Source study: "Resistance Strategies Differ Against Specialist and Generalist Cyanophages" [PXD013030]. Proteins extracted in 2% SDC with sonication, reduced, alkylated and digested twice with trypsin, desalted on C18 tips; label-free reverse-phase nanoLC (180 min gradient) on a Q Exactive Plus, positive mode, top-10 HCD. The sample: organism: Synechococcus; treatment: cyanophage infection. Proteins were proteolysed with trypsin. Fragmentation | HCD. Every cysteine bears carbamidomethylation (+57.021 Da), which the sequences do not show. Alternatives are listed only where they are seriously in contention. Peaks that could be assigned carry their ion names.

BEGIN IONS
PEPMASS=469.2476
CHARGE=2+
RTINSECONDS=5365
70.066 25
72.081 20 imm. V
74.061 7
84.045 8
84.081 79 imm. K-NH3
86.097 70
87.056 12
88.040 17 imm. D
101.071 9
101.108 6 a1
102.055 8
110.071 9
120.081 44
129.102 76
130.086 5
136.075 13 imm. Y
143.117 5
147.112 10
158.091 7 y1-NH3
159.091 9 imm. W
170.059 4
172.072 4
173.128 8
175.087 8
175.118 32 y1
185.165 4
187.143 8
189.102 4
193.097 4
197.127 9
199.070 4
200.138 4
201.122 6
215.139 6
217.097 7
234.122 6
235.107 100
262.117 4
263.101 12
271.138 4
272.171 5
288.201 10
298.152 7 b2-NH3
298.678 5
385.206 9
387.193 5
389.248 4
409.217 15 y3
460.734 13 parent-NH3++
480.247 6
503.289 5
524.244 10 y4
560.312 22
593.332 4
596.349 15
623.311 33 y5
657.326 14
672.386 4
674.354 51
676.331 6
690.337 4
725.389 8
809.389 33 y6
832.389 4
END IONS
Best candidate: KWVDYAR
Estimated confidence: 0.99
Modifications: none
Calculated monoisotopic mass: 936.4818 Da
Explained intensity: 30%
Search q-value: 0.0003
Stretches of unproven order: Y5-A6